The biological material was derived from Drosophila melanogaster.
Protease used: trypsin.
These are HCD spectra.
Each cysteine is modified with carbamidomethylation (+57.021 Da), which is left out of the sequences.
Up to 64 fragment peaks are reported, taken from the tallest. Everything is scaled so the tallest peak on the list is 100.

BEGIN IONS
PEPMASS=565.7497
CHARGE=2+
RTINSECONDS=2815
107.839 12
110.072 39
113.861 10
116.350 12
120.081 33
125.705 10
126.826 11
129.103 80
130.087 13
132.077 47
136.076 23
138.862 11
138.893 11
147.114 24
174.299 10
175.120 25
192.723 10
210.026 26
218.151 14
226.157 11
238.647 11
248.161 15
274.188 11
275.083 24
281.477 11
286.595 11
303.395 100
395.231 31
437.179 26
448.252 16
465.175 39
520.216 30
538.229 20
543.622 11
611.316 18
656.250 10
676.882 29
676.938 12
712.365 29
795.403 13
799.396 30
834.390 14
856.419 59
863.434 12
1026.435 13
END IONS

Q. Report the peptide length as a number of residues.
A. The peptide is 10 residues long.

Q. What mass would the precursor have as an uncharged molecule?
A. Take the m/z, subtract 1.00728, multiply what remains by 2, and you get 1129.485 Da.

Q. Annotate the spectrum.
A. y8 856.419, y7 799.396, y6 712.365, y1 175.120, b2 275.083, Imm-Y 136.076, y5 611.316, y4 448.252, y2 274.188

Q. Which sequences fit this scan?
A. NCGSTYSSVR - high

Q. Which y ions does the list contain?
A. y1, y2, y4, y5, y6, y7 and y8.

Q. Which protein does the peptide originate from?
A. RE56633p (Dmel\CG6283, Q9VB90), residues 302 to 311.

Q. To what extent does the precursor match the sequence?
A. The theoretical m/z is 565.7484, which gives an error of +2.3 ppm.

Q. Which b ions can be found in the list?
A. b2.